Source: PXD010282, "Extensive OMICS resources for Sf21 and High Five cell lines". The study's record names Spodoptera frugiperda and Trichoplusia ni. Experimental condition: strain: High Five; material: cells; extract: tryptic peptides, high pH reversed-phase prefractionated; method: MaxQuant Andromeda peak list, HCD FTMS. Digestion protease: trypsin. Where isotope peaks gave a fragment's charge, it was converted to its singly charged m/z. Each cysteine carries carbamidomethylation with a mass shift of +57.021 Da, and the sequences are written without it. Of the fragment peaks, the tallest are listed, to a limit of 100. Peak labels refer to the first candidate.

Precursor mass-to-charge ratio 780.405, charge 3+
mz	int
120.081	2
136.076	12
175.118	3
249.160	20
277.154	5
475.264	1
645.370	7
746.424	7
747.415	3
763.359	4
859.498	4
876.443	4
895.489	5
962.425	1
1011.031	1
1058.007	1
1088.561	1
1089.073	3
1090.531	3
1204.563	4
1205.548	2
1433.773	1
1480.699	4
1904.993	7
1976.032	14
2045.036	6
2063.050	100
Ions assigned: 120.081 is F immonium, 136.076 is Y immonium, 175.118 is y1+, 249.160 is a2+, 277.154 is b2+, 475.264 is y4+, 645.370 is y6+, 746.424 is y7+, 859.498 is y8+, 876.443 is b16++, 895.489 is y16++, 1088.561 is y20++, 1480.699 is b13+, 1904.993 is y17+, 1976.032 is y18+, 2045.036 is y19-H2O+, 2063.050 is y19+
ID: YISADNSRPSFLEITGIATQR
Confidence: confident, 99%
Lower-ranked matches: none in contention
Modified residues: none | Cleavages seen: 11 of 20 | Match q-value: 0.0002 | From protein: Nuclear pore complex protein Nup154 (LOC113504413, A0A7E5WNZ7) | Protein positions: 35-55 | Residues whose order the peaks leave open: N6-E13, A18-Q20